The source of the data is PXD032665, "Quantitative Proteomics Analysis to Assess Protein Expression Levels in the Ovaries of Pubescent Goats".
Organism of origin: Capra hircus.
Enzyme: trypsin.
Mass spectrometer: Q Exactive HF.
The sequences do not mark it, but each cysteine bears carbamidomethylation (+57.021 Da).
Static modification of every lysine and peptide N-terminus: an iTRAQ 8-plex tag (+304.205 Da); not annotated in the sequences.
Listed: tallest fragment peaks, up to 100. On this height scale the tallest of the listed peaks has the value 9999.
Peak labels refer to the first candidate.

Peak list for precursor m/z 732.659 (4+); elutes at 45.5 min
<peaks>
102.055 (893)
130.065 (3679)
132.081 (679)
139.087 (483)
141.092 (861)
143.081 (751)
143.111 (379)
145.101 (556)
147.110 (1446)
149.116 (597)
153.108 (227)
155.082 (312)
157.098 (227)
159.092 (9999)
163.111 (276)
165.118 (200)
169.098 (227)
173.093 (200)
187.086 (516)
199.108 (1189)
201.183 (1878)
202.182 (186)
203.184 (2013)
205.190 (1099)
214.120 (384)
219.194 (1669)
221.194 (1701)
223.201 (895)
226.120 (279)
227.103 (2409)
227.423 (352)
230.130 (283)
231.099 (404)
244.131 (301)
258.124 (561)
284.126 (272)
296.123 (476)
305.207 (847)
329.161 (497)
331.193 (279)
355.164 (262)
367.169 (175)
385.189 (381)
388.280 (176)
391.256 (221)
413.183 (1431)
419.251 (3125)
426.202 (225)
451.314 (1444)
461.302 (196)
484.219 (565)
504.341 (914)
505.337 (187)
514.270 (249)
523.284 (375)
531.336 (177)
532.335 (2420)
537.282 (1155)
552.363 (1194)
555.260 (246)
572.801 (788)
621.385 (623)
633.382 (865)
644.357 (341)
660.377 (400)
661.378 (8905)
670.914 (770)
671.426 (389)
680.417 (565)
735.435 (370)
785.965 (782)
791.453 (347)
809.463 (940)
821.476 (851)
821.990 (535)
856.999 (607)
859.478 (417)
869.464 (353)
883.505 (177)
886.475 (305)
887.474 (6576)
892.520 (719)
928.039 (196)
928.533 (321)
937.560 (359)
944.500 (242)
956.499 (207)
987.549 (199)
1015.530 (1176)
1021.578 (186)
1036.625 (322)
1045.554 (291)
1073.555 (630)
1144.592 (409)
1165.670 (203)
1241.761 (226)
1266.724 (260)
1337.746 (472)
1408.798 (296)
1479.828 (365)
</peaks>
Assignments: y1 at 451.314, y2 at 552.363, y3 at 680.417, y4 at 809.463, y5 at 1241.761, y5^2 at 621.385, y6^2 at 670.914, y7^2 at 735.435, y8^2 at 785.965, y9^2 at 821.476, y10^2 at 856.999, y11^2 at 892.520, y12^2 at 928.039, b1 at 419.251, b2 at 532.335, b3 at 661.378, b5 at 887.474, b6 at 1073.555, b7 at 1144.592, y4-H2O at 791.453, y11-H2O^2 at 883.505, b3-NH3 at 644.357, b5-H2O at 869.464, a1 at 391.256, a2 at 504.341, a3 at 633.382, a5 at 859.478, a6 at 1045.554, internal AA at 143.081, internal AT-H2O at 155.082, internal AT at 173.093, internal EP-CO at 199.108, internal EP at 227.103, internal WA-CO at 230.130, internal TE at 231.099, internal WA at 258.124, internal WAA at 329.161, internal PEW at 413.183, internal PEWA at 484.219, E immonium at 102.055, W immonium at 159.092, y12^2 M+1 at 928.533
Match: NLEPEWAAAATEVKEQTK
Estimated confidence: 0.99
Mods: only the fixed ones; Elemental formula: C109[13C]21H211N32[15N]3O40; Explained intensity: 62%; Cleavages seen: 16 of 17; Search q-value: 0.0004; Neutral mass: 2926.607 Da; Residues the ladder does not order: P4-E5